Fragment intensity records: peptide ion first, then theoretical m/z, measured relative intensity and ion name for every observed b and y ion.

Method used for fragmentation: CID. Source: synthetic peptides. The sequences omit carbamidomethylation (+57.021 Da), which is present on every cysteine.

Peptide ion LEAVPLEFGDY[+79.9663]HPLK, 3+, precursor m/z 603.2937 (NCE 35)
1) 243.134	9 <b2>
2) 314.171	7 <b3>
3) 357.250	1 <y3>
4) 369.173	1 <y5²⁺>
5) 413.239	4 <b4>
6) 455.197	1 <y7²⁺>
7) 510.292	1 <b5>
8) 528.731	5 <y8²⁺>
9) 593.252	2 <y9²⁺>
10) 649.794	1 <y10²⁺>
11) 698.321	57 <y11²⁺>
12) 737.338	1 <y5>
13) 747.855	10 <y12²⁺>
14) 752.419	2 <b7>
15) 774.842	1 <b13²⁺>
16) 783.374	100 <y13²⁺>
17) 831.384	1 <b14²⁺>
18) 847.895	5 <y14²⁺>
19) 852.365	2 <y6>
20) 909.387	2 <y7>
21) 1056.455	1 <y8>

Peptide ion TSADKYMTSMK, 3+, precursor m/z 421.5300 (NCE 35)
1) 189.087	14 <b2>
2) 365.185	3 <y3>
3) 375.151	1 <b4>
4) 380.672	4 <y6²⁺>
5) 399.179	6 <b7²⁺>
6) 444.720	4 <y7²⁺>
7) 466.233	8 <y4>
8) 502.233	11 <y8²⁺>
9) 503.246	3 <b5>
10) 537.752	100 <y9²⁺>
11) 581.268	46 <y10²⁺>
12) 597.273	3 <y5>
13) 666.309	1 <b6>

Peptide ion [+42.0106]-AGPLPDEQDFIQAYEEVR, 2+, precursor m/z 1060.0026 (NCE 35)
1) 381.213	1 <b4>
2) 403.230	2 <y3>
3) 532.273	7 <y4>
4) 695.336	8 <y5>
5) 766.373	8 <y6>
6) 869.900	42 <y14²⁺>
7) 894.432	14 <y7>
8) 974.968	8 <y16²⁺>
9) 1003.479	100 <y17²⁺>
10) 1007.516	5 <y8>
11) 1112.490	5 <b10>
12) 1154.584	3 <y9>
13) 1225.573	5 <b11>
14) 1269.611	3 <y10>
15) 1397.670	2 <y11>
16) 1424.669	5 <b13>
17) 1526.712	1 <y12>
18) 1587.733	3 <b14>
19) 1738.792	6 <y14>
20) 1944.886	3 <b17>

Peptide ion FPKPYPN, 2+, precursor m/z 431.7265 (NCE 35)
1) 230.114	33 <y2>
2) 245.128	7 <b2>
3) 358.192	35 <y6²⁺>
4) 365.700	30 <b6²⁺>
5) 373.223	7 <b3>
6) 393.177	100 <y3>
7) 490.230	6 <y4>
8) 618.325	24 <y5>
9) 633.340	48 <b5>
10) 715.377	17 <y6>

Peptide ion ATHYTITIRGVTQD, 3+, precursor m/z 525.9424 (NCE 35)
1) 262.103	9 <y2>
2) 310.151	4 <b3>
3) 338.175	2 <y6²⁺>
4) 344.177	5 <b6²⁺>
5) 363.151	29 <y3>
6) 394.701	8 <b7²⁺>
7) 445.241	13 <y8²⁺>
8) 451.243	6 <b8²⁺>
9) 462.219	7 <y4>
10) 473.214	21 <b4>
11) 501.783	13 <y9²⁺>
12) 519.241	7 <y5>
13) 529.293	4 <b9²⁺>
14) 557.804	11 <b10²⁺>
15) 574.262	3 <b5>
16) 607.338	100 <b11²⁺>
17) 633.838	3 <y11²⁺>
18) 657.862	52 <b12²⁺>
19) 675.342	6 <y6>
20) 687.346	17 <b6>
21) 702.367	3 <y12²⁺>
22) 721.891	87 <b13²⁺>
23) 752.891	6 <y13²⁺>
24) 788.426	5 <y7>
25) 889.474	2 <y8>

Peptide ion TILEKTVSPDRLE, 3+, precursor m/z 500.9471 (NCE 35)
1) 215.139	11 <b2>
2) 315.166	11 <y5²⁺>
3) 328.223	1 <b3>
4) 358.682	9 <y6²⁺>
5) 393.242	1 <b7²⁺>
6) 417.246	1 <y3>
7) 436.758	3 <b8²⁺>
8) 457.266	4 <b4>
9) 458.740	3 <y8²⁺>
10) 485.284	4 <b9²⁺>
11) 522.788	4 <y9²⁺>
12) 532.273	4 <y4>
13) 585.361	1 <b5>
14) 587.309	13 <y10²⁺>
15) 620.848	2 <b11²⁺>
16) 629.325	14 <y5>
17) 643.851	100 <y11²⁺>
18) 677.390	8 <b12²⁺>
19) 686.408	2 <b6>
20) 700.393	3 <y12²⁺>
21) 716.357	5 <y6>
22) 785.477	2 <b7>
23) 872.509	3 <b8>

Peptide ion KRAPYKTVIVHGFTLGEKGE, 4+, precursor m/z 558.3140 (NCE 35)
1) 205.082	12 <y2>
2) 227.150	2 <b4²⁺>
3) 285.203	5 <b2>
4) 308.682	5 <b5²⁺>
5) 315.527	5 <b8³⁺>
6) 316.666	7 <y6²⁺>
7) 333.177	14 <y3>
8) 353.222	5 <b9³⁺>
9) 356.240	5 <b3>
10) 367.190	5 <y7²⁺>
11) 372.729	86 <b6²⁺>
12) 386.245	5 <b10³⁺>
13) 391.868	9 <y11³⁺>
14) 423.253	21 <b7²⁺>
15) 429.563	12 <y12³⁺>
16) 431.931	51 <b11³⁺>
17) 440.724	16 <y8²⁺>
18) 450.938	70 <b12³⁺>
19) 453.293	7 <b4>
20) 462.219	14 <y4>
21) 469.235	14 <y9²⁺>
22) 472.787	23 <b8²⁺>
23) 496.268	9 <y14³⁺>
24) 499.961	86 <b13³⁺>
25) 519.241	100 <y5>
26) 529.329	21 <b9²⁺>
27) 533.644	60 <b14³⁺>
28) 537.764	28 <y10²⁺>
29) 538.966	16 <y15³⁺>
30) 571.338	28 <b15³⁺>
31) 578.864	23 <b10²⁺>
32) 587.299	9 <y11²⁺>
33) 590.346	16 <b16³⁺>
34) 593.321	7 <y16³⁺>
35) 616.357	33 <b5>
36) 625.672	7 <y17³⁺>
37) 632.325	51 <y6>
38) 633.360	53 <b17³⁺>
39) 643.841	40 <y12²⁺>
40) 647.393	47 <b11²⁺>
41) 649.351	14 <y18³⁺>
42) 675.904	14 <b12²⁺>
43) 676.058	28 <b18³⁺>
44) 693.375	44 <y13²⁺>
45) 695.065	23 <b19³⁺>
46) 701.385	14 <y19³⁺>
47) 733.373	51 <y7>
48) 743.899	49 <y14²⁺>
49) 744.452	88 <b6>
50) 749.438	16 <b13²⁺>
51) 799.962	14 <b14²⁺>
52) 807.946	7 <y15²⁺>
53) 845.499	2 <b7>
54) 856.504	14 <b15²⁺>
55) 880.441	42 <y8>
56) 885.015	12 <b16²⁺>
57) 937.463	30 <y9>
58) 938.004	19 <y17²⁺>
59) 949.536	23 <b17²⁺>
60) 1074.521	5 <y10>

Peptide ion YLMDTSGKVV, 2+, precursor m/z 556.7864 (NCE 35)
1) 217.155	10 <y2>
2) 277.155	45 <b2>
3) 345.250	2 <y3>
4) 402.271	10 <y4>
5) 408.195	6 <b3>
6) 418.713	6 <y8²⁺>
7) 448.713	13 <b8²⁺>
8) 475.255	5 <y9²⁺>
9) 489.303	40 <y5>
10) 498.247	66 <b9²⁺>
11) 523.222	13 <b4>
12) 590.351	18 <y6>
13) 624.270	9 <b5>
14) 705.378	33 <y7>
15) 711.302	6 <b6>
16) 768.323	4 <b7>
17) 836.418	100 <y8>
18) 896.418	48 <b8>
19) 949.502	3 <y9>
20) 995.487	55 <b9>

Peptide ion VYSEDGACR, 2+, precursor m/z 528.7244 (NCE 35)
1) 263.139	25 <b2>
2) 335.150	6 <y2>
3) 350.171	6 <b3>
4) 397.659	4 <y7²⁺>
5) 406.187	2 <y3>
6) 463.208	14 <y4>
7) 479.214	15 <b4>
8) 578.235	17 <y5>
9) 594.241	7 <b5>
10) 707.278	11 <y6>
11) 722.299	2 <b7>
12) 794.310	100 <y7>
13) 882.330	1 <b8>
14) 957.373	4 <y8>

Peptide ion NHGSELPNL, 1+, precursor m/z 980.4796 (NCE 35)
1) 309.131	2 <b3>
2) 343.198	10 <y3>
3) 396.163	2 <b4>
4) 456.282	3 <y4>
5) 525.205	13 <b5>
6) 585.324	2 <y5>
7) 638.289	100 <b6>
8) 729.378	4 <y7>
9) 735.342	3 <b7>
10) 849.385	11 <b8>
11) 866.437	6 <y8>

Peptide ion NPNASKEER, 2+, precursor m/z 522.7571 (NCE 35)
1) 175.119	9 <y1>
2) 212.103	7 <b2>
3) 304.162	38 <y2>
4) 324.669	2 <y5²⁺>
5) 326.146	4 <b3>
6) 360.188	2 <y6²⁺>
7) 371.180	3 <b7²⁺>
8) 397.183	8 <b4>
9) 417.209	36 <y7²⁺>
10) 433.204	14 <y3>
11) 435.701	5 <b8²⁺>
12) 465.736	100 <y8²⁺>
13) 484.215	9 <b5>
14) 561.299	10 <y4>
15) 612.310	7 <b6>
16) 648.331	29 <y5>
17) 719.368	32 <y6>
18) 741.353	22 <b7>
19) 833.411	11 <y7>
20) 870.395	8 <b8>
21) 930.464	1 <y8>

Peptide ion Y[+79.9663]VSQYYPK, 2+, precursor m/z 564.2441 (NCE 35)
1) 244.166	17 <y2>
2) 343.105	24 <b2>
3) 407.229	12 <y3>
4) 430.137	5 <b3>
5) 570.292	4 <y4>
6) 698.351	7 <y5>
7) 721.259	11 <b5>
8) 785.383	100 <y6>
9) 884.451	29 <y7>
10) 981.375	2 <b7>

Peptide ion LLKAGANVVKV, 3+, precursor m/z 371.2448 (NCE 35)
1) 118.086	2 <y1>
2) 173.128	2 <y3²⁺>
3) 222.663	3 <y4²⁺>
4) 227.175	10 <b2>
5) 242.168	5 <b5²⁺>
6) 246.181	3 <y2>
7) 277.687	1 <b6²⁺>
8) 279.684	2 <y5²⁺>
9) 315.203	2 <y6²⁺>
10) 334.708	4 <b7²⁺>
11) 343.713	2 <y7²⁺>
12) 345.250	15 <y3>
13) 355.270	14 <b3>
14) 384.242	3 <b8²⁺>
15) 426.307	2 <b4>
16) 443.279	100 <y9²⁺>
17) 444.318	14 <y4>
18) 497.824	3 <b10²⁺>
19) 499.821	49 <y10²⁺>
20) 554.366	3 <b6>
21) 558.361	1 <y5>
22) 629.398	9 <y6>
23) 668.409	4 <b7>
24) 757.457	1 <y8>